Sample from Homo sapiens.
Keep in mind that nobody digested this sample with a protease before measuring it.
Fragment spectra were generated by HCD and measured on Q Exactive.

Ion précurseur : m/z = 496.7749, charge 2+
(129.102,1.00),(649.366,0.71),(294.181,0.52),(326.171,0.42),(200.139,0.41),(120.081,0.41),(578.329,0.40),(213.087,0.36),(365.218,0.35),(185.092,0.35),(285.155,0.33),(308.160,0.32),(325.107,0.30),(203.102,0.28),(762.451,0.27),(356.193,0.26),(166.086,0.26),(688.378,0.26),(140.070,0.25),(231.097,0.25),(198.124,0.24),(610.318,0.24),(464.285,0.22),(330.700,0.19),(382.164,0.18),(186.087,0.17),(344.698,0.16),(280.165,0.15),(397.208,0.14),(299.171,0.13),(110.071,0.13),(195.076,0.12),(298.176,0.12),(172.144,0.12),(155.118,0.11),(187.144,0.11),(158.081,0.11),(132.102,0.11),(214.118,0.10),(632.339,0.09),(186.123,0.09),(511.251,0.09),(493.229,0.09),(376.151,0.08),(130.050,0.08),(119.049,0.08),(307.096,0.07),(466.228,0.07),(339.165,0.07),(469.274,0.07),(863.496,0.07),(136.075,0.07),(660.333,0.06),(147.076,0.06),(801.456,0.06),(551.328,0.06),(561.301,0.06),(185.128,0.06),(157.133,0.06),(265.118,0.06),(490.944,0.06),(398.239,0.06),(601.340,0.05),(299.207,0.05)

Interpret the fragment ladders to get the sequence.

The precursor's neutral mass is 991.535 Da, given m/z 496.7749 and charge 2+.

The y-ion series, read from the C-terminus, with a start of 19.018 (water plus a proton):
y1 166.086: +147.068 = F
y2 294.181: +128.095 = K
y3 365.218: +71.037 = A
y4 464.285: +99.067 = V
y5 578.329: +114.044 = N
y6 649.366: +71.037 = A
y7 762.451: +113.085 = L/I
y8 863.496: +101.045 = T
Last y ion to MH+: 129.05 = E

For the matched peptide, ETIANVAKF, the calculated mass is 991.534 Da. The ladders do not distinguish L from I.

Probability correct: 99%
Fragment assignments:
120.08  immonium F
157.13  internal IA-CO
166.09  y1
172.14  internal AK-CO
185.13  internal IA
186.09  internal AN
186.12  internal NV-CO
200.14  internal AK
203.10  a2
213.09  b2-H2O
214.12  internal NV
231.10  b2
285.16  internal ANV
294.18  y2
299.17  internal IAN
299.21  internal VAK
326.17  b3-H2O
356.19  internal ANVA
365.22  y3
397.21  b4-H2O
398.24  internal IANV
464.29  y4
511.25  b5-H2O
561.30  y5-NH3
578.33  y5
610.32  b6-H2O
632.34  y6-NH3
649.37  y6
762.45  y7
863.50  y8